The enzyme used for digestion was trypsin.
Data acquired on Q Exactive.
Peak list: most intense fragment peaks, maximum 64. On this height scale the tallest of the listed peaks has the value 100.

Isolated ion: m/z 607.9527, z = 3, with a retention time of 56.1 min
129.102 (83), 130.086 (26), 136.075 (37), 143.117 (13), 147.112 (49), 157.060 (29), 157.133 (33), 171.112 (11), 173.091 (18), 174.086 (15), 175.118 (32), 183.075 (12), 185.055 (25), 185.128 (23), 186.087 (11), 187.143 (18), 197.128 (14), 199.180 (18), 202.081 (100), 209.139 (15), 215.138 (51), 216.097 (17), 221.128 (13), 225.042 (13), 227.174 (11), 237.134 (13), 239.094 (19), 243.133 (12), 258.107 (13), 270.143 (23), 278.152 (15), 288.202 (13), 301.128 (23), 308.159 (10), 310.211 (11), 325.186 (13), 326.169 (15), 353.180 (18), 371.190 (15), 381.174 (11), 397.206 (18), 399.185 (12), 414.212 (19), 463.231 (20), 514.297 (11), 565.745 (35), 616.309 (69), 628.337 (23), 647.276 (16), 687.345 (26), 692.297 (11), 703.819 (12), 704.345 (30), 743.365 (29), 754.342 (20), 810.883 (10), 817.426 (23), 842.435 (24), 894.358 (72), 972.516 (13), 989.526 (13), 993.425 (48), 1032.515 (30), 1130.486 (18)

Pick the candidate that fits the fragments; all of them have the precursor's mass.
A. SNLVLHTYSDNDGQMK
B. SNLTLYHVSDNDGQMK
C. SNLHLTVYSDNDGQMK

Option B.

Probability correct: 0.99
Matched peaks: {"147.112": "y1", "278.152": "y2", "463.231": "y4", "692.297": "y6", "894.358": "y8", "993.425": "y9", "1130.486": "y10", "565.745": "y10 2+", "647.276": "y11 2+", "703.819": "y12 2+", "754.342": "y13 2+", "810.883": "y14 2+", "202.081": "b2", "129.102": "y1-H2O", "130.086": "y1-NH3", "185.055": "b2-NH3", "399.185": "b4-NH3", "174.086": "a2", "414.212": "int LYH", "136.075": "imm Y"}